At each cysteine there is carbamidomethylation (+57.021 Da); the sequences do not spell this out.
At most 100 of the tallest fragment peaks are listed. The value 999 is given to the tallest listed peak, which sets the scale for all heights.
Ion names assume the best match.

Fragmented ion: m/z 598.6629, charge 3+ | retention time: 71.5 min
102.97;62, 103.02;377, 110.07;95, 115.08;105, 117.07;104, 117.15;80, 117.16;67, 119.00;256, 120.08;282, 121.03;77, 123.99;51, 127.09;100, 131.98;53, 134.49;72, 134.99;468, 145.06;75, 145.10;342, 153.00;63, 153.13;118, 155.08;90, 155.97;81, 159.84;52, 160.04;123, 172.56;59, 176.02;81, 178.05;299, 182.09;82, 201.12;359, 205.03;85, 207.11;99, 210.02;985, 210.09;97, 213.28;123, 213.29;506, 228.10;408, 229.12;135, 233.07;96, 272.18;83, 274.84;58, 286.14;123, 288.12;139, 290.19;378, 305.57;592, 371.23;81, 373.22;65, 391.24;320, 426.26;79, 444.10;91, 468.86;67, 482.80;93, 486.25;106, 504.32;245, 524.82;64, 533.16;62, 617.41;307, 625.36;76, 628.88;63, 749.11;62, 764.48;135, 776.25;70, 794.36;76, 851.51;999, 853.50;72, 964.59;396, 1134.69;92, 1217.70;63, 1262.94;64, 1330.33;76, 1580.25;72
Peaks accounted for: 153.13: y1, 290.19: y2, 391.24: y3, 504.32: y4, 617.41: y5, 764.48: y6, 851.51: y7, 426.26: y7++, 964.59: y8, 482.80: y8++, 1134.69: y10, 625.36: y11++, 145.06: b2, 272.18: y2-H2O, 373.22: y3-H2O, 228.10: b3-H2O, 117.07: a2, 286.14: internal-LDG, 288.12: internal-TAD, 371.23: internal-GLLS, 110.07: immonium H, 120.08: immonium F
Interpretation: GSTADLDGLLSFLLTHK[+6.0201]
Chance of being right: 99%
Elemental formula: C74[13C]6H130N20O26
Share of listed intensity explained: 40%
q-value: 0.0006
Species: Mus musculus
Order not fixed by the main ion series: G1-S2, T3-L6, G8-L9

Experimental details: Species of origin: Mus musculus. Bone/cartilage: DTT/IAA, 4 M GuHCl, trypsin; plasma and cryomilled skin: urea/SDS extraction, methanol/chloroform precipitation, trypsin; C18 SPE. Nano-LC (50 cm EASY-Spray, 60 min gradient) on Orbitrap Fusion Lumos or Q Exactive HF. Recorded for this sample: treatment: pulsed SILAC heavy lysine diet. Protease for the digest: trypsin. The technique used to fragment the peptides was HCD.